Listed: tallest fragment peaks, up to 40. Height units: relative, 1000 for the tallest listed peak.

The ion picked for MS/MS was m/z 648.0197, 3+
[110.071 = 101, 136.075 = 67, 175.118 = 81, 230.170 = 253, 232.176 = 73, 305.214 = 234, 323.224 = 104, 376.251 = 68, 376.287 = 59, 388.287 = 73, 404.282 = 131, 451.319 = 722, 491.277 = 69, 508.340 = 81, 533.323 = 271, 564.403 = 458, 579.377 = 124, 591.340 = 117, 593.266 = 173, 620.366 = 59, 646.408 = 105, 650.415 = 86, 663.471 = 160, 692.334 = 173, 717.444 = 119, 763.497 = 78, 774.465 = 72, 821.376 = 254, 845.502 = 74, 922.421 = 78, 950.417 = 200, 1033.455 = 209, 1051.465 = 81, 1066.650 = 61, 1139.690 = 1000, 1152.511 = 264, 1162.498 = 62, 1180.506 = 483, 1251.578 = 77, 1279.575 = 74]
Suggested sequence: SGRYEVEETEVVIK[TMTpro]
Chance of being right: 99%
Calculated mass: 1941.0380 Da; Backbone bonds with an ion: 9 of 13; Protein's organism: Mus musculus; Residues the ladder does not order: S1-E5
Explained peaks: 136.08 Imm-Y | 305.21 intact tag | 451.32 y1 | 564.40 y2 | 593.27 b5 | 663.47 y3 | 692.33 b6 | 821.38 b7 | 922.42 a8 | 950.42 b8 | 1033.46 b9-H2O | 1051.47 b9 | 1152.51 a10 | 1162.50 b10-H2O | 1180.51 b10 | 1251.58 a11 | 1279.58 b11

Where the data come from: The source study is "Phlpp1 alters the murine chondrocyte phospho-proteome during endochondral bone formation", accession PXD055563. Biological source: Mus musculus. The sample: material: chondrocytes; extract: total protein (unenriched); fraction: 09. The proteins were cleaved with trypsin. Mass spectrometer: Orbitrap Fusion Lumos.